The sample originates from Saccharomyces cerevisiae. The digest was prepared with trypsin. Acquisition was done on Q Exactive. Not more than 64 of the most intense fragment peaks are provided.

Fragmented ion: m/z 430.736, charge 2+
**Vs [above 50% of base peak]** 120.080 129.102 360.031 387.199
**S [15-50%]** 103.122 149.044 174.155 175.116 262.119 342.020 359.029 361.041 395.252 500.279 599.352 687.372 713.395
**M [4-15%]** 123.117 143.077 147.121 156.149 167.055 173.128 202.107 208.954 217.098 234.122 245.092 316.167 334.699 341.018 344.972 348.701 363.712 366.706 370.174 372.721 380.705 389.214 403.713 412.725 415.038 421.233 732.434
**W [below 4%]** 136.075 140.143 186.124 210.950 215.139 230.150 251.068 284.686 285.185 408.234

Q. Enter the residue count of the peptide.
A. 7 residues in total.

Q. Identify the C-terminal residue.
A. R, that is, arginine.

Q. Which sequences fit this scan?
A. FNVIPDR (prob. 0.99)

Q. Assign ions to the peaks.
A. 120.08 = Imm-F, 234.12 = a2, 245.09 = b2-NH3, 262.12 = b2, 370.17 = y3-NH3, 387.20 = y3, 500.28 = y4, 599.35 = y5, 713.40 = y6

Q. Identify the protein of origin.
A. 5-methyltetrahydropteroyltriglutamate--homocysteine methyltransferase (MET6, P05694), residues 76 to 82.